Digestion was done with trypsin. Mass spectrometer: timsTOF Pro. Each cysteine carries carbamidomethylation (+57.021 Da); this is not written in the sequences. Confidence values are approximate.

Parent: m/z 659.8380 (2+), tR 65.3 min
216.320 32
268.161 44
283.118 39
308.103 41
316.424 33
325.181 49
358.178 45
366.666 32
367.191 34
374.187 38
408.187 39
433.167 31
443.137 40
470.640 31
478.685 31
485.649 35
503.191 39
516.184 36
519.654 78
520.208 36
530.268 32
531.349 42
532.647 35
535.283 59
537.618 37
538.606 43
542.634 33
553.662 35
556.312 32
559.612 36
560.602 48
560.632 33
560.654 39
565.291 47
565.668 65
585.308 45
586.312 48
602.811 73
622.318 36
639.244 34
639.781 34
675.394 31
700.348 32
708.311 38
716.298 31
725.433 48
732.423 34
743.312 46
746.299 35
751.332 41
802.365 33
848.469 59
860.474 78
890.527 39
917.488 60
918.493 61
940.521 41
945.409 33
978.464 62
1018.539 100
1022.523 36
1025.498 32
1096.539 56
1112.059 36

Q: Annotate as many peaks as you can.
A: y5 = 531.349 | y7 +GS = 675.394 | y8 +G = 732.423 | y9 +Q = 860.474 | y10 +G = 917.488 | y11 +T = 1018.539 | y12^2 +W = 602.811 | y13-H2O^2 = 622.318 | b3-H2O = 283.118 | y10+i = 918.493

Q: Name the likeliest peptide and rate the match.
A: GGWTGQGGSILGTK, 99%

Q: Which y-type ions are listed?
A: y5, y7, y8, y9, y10, y11 and y12.

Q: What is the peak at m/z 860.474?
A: The signal at m/z 860.474 corresponds to y9, namely the last 9 residues (QGGSILGTK), charge 1+.

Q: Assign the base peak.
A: m/z 1018.539: y11, the last 11 residues (TGQGGSILGTK), charge 1+.